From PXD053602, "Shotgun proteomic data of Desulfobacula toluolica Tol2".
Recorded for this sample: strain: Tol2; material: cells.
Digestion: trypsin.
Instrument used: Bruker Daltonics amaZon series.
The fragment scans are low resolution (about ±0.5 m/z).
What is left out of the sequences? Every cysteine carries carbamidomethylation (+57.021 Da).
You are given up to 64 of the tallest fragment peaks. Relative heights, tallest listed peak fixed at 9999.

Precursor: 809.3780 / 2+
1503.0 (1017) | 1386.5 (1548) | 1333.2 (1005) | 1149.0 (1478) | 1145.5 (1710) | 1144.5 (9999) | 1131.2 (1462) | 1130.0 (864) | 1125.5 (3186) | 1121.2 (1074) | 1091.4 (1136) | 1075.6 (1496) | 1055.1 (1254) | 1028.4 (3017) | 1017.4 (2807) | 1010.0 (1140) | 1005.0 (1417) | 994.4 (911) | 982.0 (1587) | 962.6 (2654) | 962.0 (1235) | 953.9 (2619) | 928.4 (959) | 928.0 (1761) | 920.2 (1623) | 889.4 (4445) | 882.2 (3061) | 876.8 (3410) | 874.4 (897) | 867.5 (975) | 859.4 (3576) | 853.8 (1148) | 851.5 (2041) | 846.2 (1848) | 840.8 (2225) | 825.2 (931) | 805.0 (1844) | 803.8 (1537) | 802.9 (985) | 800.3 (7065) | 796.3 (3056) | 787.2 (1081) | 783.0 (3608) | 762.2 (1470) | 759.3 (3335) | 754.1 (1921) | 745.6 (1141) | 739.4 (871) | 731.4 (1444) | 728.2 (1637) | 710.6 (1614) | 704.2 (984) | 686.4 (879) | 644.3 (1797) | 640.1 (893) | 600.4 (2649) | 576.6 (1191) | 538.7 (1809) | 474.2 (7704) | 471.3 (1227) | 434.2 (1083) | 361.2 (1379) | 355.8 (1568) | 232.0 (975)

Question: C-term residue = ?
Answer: Valine (V).

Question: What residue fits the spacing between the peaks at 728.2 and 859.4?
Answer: The interval measures 131.2 and matches methionine (M), residue mass 131.0.

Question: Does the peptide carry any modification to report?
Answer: No modifications to list.

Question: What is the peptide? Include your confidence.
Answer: EDIIEQMDAVLENV
Certainty: very strong, 99%

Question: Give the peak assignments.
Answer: 232.0 [y_2], 361.2 [y_3], 471.3 [b_4], 474.2 [y_4], 600.4 [b_5], 644.3 [y_6], 728.2 [b_6], 759.3 [y_7], 800.3 [precursor-H2O++], 859.4 [b_7], 1028.4 [b_9-NH3], 1144.5 [b_10], 1145.5 [b_10 13C], 1386.5 [b_12]

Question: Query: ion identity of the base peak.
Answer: You are looking at b_10 at m/z 1144.5, which corresponds to the first 10 residues (EDIIEQMDAV), charge 1+.